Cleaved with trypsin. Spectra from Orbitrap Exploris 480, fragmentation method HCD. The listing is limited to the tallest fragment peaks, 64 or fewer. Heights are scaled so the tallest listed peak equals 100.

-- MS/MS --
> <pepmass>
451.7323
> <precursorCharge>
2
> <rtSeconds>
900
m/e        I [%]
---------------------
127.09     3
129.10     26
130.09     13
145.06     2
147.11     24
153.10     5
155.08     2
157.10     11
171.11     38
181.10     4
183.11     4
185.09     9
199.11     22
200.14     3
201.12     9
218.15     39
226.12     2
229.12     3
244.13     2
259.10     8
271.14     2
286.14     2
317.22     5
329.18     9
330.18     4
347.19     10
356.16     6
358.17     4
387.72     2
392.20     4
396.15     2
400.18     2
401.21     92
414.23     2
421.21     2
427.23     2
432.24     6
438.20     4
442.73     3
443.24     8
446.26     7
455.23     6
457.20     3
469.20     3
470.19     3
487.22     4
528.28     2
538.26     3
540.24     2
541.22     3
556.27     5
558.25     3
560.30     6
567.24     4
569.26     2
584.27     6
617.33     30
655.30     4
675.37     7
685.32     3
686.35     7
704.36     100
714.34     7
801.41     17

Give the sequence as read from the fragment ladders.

Precursor m/z = 451.7323, charge = 2+, neutral mass = 901.450 Da.

In the y series, reading runs from the C-terminus and begins at water plus a proton (19.018):
y1 147.11: +128.09 = K
y2 218.15: +71.04 = A
y3 347.19: +129.04 = E
y4 446.26: +99.07 = V
y5 560.30: +114.04 = N
y6 617.33: +57.03 = G
y7 704.36: +87.03 = S
y8 801.41: +97.05 = P
Step from the last y ion to MH+: 101.05 = T

b series read N-terminus first; origin at a proton (1.007):
b2 199.11: +198.10 = a gap that could be P + T
b3 286.14: +87.03 = S
b5 457.20: +171.06 = a gap that could be G + N
b6 556.27: +99.07 = V
b7 685.32: +129.05 = E
MH+ less water exceeds the last b ion by 199.13, corresponding to a gap that could be A + K

The spectrum is assigned to TPSGNVEAK, calculated mass 901.451 Da.

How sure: secure, 99%
What each peak is: {"y1": 147.11, "y2": 218.15, "y3": 347.19, "y4": 446.26, "y5": 560.30, "y6": 617.33, "y7": 704.36, "y8": 801.41, "y8^2": 401.21, "b2": 199.11, "b3": 286.14, "b5": 457.20, "b6": 556.27, "b7": 685.32, "y1-H2O": 129.10, "y1-NH3": 130.09, "y2-H2O": 200.14, "y2-NH3": 201.12, "y3-H2O": 329.18, "y7-H2O": 686.35, "y8-H2O^2": 392.20, "b2-H2O": 181.10, "b6-H2O": 538.26, "a2": 171.11, "a6": 528.28, "precursor-H2O^2": 442.73, "internal SG": 145.06, "internal PS-CO": 157.10, "internal PS": 185.09, "internal VE": 229.12, "internal SGN": 259.10, "internal GNV": 271.14, "internal PSGN": 356.16, "internal SGNV": 358.17, "internal GNVE": 400.18, "internal PSGNV": 455.23, "internal PSGNVE": 584.27}